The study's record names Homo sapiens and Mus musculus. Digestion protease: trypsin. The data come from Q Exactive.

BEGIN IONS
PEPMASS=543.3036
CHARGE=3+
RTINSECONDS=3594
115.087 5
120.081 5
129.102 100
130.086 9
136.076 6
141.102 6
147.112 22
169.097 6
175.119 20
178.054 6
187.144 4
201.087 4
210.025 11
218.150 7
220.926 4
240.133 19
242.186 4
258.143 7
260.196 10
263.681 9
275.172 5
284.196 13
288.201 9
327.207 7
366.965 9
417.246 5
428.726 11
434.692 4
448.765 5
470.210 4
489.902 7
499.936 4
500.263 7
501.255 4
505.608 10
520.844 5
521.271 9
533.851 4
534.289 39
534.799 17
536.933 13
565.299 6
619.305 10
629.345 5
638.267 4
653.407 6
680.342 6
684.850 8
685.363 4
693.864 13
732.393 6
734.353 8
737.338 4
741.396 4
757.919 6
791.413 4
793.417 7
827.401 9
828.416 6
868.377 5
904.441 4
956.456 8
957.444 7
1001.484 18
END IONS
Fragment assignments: 175.119 -> y1 +R | 288.201 -> y2 +L | 417.246 -> y3 +E | 619.305 -> y5 +SD | 732.393 -> y6 +L | 904.441 -> y8 +GD | 1001.484 -> y9 +P | 501.255 -> y9++ | 565.299 -> y10++ +K | 629.345 -> y11++ +K | 693.864 -> y12++ +E | 757.919 -> y13++ +K | 505.608 -> y13+++ | 242.186 -> b2 +LK | 448.765 -> b8++ | 684.850 -> y12-H2O++ | 685.363 -> y12-NH3++
Peptide call: LKEKKPGDLSDELR
Est. probability: 0.99
Molecular formula: C70H122N20O24
Calculated mass: 1626.8941 Da
Cleavages seen: 11 of 13
Order not shown by the fragments: G7-D8, S10-D11